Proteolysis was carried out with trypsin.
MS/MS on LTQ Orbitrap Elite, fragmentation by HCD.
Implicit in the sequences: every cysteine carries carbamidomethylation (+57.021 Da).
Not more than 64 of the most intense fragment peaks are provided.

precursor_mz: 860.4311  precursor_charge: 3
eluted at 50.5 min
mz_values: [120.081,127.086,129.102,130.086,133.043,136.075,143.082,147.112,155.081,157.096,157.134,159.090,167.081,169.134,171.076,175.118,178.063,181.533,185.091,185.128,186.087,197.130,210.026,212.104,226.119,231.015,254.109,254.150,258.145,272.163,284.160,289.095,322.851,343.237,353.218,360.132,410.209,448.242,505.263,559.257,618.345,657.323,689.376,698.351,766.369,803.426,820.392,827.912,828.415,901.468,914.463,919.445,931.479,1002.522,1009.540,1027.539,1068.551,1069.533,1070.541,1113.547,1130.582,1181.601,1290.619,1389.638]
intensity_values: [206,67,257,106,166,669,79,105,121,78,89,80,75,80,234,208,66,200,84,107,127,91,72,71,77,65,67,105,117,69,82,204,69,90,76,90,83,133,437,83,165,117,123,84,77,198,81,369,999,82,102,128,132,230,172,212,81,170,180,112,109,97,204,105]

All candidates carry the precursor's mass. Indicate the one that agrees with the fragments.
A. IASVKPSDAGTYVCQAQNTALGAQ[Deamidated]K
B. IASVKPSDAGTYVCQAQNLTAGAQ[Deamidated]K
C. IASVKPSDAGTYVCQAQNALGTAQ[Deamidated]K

The answer is C. Per candidate, the matched b and y ions number 10 for A, 10 for B and 13 for C.

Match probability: 0.95
Peak assignments: y1-H2O 129.10 | y1-NH3 130.09 | imm. C(cam) 133.04 | imm. Y 136.08 | y1 147.11 | a2 157.13 | b2 185.13 | b3-H2O 254.15 | y2-H2O 258.15 | b3 272.16 | b4-H2O 353.22 | internal CQA 360.13 | y4 448.24 | y5 505.26 | y6 618.35 | y7 689.38 | y8 803.43 | y9-NH3 914.46 | y9 931.48 | y10 1002.52 | b11-H2O 1009.54 | b11 1027.54 | y11-NH3 1113.55 | y11 1130.58 | y12 1290.62